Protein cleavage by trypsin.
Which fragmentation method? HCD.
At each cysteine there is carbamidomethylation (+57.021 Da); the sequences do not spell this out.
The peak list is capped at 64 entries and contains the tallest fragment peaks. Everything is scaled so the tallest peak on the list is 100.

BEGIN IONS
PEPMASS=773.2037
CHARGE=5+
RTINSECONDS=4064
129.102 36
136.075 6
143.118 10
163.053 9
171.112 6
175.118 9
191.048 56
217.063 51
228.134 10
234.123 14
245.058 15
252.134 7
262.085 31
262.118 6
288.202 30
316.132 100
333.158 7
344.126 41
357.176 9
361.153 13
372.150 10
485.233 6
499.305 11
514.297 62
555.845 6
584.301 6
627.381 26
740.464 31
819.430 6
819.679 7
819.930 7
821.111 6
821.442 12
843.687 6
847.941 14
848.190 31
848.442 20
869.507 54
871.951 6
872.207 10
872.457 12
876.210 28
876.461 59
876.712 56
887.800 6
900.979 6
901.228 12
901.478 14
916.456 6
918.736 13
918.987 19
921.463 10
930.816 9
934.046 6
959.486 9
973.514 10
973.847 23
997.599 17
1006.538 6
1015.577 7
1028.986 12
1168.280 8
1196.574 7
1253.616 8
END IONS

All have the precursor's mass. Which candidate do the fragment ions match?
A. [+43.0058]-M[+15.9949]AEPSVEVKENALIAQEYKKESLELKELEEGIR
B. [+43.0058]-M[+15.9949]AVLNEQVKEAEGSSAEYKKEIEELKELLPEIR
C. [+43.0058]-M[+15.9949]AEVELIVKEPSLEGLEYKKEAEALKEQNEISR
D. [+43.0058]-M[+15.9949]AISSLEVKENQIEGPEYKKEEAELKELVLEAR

[+43.0058]-M[+15.9949]AVLNEQVKEAEGSSAEYKKEIEELKELLPEIR, labeled B. In terms of matched b and y ions, the counts are 6 for A, 19 for B, 7 for C and 3 for D.

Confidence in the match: firm, 99%
Identified fragments: 136.075 = Y immonium | 163.053 = a1 | 175.118 = y1 | 191.048 = b1 | 262.085 = b2 | 288.202 = y2 | 333.158 = a3 | 357.176 = int LNE | 361.153 = b3 | 372.150 = int NEQ | 485.233 = int LNEQ | 499.305 = y8 2+ | 514.297 = y4 | 555.845 = y9 2+ | 627.381 = y5 | 740.464 = y6 | 821.111 = y21 3+ | 821.442 = y21 3+ isotope | 869.507 = y7 | 887.800 = y23 3+ | 930.816 = y24 3+ | 934.046 = y15 2+ | 973.514 = y25 3+ | 973.847 = y25 3+ isotope | 997.599 = y8 | 1006.538 = y26 3+ | 1015.577 = y16 2+